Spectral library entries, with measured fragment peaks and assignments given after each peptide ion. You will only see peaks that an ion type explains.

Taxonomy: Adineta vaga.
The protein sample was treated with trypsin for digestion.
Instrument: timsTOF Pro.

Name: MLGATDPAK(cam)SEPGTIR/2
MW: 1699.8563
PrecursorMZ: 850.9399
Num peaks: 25
245.133 6 b2
302.153 6 b3
456.233 7 b5-H2O
543.326 47 y5
556.810 45 y10 2+
561.274 10 a6
570.289 13 internal PAK(cam)SE
571.258 21 b6-H2O
589.266 64 b6
614.321 10 y11 2+
619.308 7 b12-H2O 2+
664.837 10 y12 2+
728.874 40 y14 2+
729.376 47 y14 2+ isotope
757.364 11 b8
759.401 72 y7
785.423 9 y15 2+
841.932 26 p-H2O 2+
942.485 10 b9
944.515 9 y8
1015.548 9 y9
1029.497 8 b10
1112.608 100 y10
1158.549 15 b11
1328.693 13 y12
How sure: 90%